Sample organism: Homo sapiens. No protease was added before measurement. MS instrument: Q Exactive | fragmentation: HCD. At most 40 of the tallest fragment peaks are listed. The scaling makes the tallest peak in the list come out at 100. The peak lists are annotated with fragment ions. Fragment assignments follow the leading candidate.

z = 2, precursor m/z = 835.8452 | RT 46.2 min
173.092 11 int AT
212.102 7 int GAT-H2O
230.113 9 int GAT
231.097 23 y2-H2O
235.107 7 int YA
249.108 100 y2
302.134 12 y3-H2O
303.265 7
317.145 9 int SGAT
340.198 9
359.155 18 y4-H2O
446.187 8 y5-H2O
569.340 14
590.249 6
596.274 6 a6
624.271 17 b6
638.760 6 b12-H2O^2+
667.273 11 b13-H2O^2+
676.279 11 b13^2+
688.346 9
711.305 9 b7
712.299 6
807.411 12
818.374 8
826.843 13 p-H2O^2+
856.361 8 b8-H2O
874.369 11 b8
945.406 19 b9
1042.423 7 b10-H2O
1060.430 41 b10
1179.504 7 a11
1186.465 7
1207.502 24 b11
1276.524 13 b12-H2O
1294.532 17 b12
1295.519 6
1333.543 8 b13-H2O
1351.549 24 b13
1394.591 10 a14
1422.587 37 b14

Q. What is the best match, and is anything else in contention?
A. GDNSLHSYADFSGATE
Match confidence: 0.90
Other candidates: nothing close

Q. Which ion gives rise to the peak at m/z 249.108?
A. Peak at m/z 249.108, assigned y2: the last 2 residues (TE), charge 1+.

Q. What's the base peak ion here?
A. m/z 249.108 is assigned as y2, that is, the last 2 residues (TE), charge 1+.

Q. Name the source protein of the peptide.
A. Peptide-N(4)-(N-acetyl-beta-glucosaminyl)asparagine amidase (NGLY1, Q96IV0), residues 596 to 611.